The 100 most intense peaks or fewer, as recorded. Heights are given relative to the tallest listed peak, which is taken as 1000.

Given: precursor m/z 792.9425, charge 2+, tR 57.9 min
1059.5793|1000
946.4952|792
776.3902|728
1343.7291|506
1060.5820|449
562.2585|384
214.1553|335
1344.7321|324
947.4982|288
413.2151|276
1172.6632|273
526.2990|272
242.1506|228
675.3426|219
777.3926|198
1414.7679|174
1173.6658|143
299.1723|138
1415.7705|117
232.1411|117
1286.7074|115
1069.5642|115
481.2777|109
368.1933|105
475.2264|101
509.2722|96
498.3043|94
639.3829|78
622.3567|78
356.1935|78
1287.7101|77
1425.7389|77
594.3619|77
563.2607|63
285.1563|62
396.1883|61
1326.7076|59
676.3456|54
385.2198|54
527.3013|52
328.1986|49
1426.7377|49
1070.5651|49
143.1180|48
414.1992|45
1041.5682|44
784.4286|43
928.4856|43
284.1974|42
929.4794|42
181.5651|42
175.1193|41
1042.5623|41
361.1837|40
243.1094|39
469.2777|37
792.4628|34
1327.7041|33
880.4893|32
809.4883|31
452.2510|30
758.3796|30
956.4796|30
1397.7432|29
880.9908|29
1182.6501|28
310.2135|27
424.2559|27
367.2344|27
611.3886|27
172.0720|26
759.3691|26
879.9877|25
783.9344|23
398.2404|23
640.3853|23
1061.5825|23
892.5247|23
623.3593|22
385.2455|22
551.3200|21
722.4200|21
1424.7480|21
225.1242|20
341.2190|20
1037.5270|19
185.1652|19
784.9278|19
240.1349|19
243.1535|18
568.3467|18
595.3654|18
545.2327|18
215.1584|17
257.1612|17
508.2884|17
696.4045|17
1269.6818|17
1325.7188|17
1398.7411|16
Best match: K[Acetyl]AGNILK[Acetyl]TISNEGR, high
Mods: acetylation on K1 and acetylation on K7; Precursor error: +4.6 ppm; Explained intensity: 88%; Bond coverage: 13 of 13; Organism: Saccharomyces cerevisiae; Neutral mass: 1583.870 Da
Peak assignments: a1 = 143.1180, internal GN = 172.0720, y1 = 175.1193, a2 = 214.1553, a2 iso1 = 215.1584, b2-NH3 = 225.1242, y2 = 232.1411, b2 = 242.1506, internal AGN = 243.1094, b2 iso1 = 243.1535, internal LK[Acetyl] = 284.1974, internal GNI = 285.1563, b3 = 299.1723, internal NIL = 341.2190, internal AGNI = 356.1935, y3 = 361.1837, internal LK[Acetyl]T-H2O = 367.2344, a4 = 385.2198, internal LK[Acetyl]T = 385.2455, b4-NH3 = 396.1883, internal GNIL = 398.2404, b4 = 413.2151, y4 = 475.2264, a5 = 498.3043, b5-H2O = 508.2884, b5-NH3 = 509.2722, b5 = 526.2990, b5 iso1 = 527.3013, y5-NH3 = 545.2327, y5 = 562.2585, y5 iso1 = 563.2607, a6 = 611.3886, b6-NH3 = 622.3567, b6-NH3 iso1 = 623.3593, b6 = 639.3829, b6 iso1 = 640.3853, y6 = 675.3426, y6 iso1 = 676.3456, y7-H2O = 758.3796, y7-NH3 = 759.3691, y7 = 776.3902, y7 iso1 = 777.3926, prec-H2O^2+ = 783.9344, prec-NH3^2+ = 784.4286, prec-NH3^2+ iso1 = 784.9278, b7 = 809.4883, b8-H2O = 892.5247, y8-H2O = 928.4856, y8 = 946.4952, y8 iso1 = 947.4982, y9-H2O = 1041.5682, y9-H2O iso1 = 1042.5623, y9 = 1059.5793, y9 iso1 = 1060.5820, y9 iso2 = 1061.5825, y10 = 1172.6632, y10 iso1 = 1173.6658, y11-NH3 = 1269.6818, y11 = 1286.7074, y11 iso1 = 1287.7101, y12-H2O = 1325.7188, y12-NH3 = 1326.7076, y12-NH3 iso1 = 1327.7041, y12 = 1343.7291, y12 iso1 = 1344.7321, y13-NH3 = 1397.7432, y13-NH3 iso1 = 1398.7411, y13 = 1414.7679, y13 iso1 = 1415.7705

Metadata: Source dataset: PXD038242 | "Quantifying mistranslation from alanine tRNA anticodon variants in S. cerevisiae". Organism(s): Saccharomyces cerevisiae. The study measures how much alanine is wrongly incorporated into yeast proteins when cells express one of 57 alanine tRNAs with altered anticodons. Each strain carries a single-copy plasmid with one tRNA variant under doxycycline induction, and the proteome is analysed by LC-MS/MS to detect substitutions of the codon-specified amino acid by alanine. Enzymatic digestion was performed using trypsin. Instrument: Orbitrap Eclipse (fragmentation by HCD).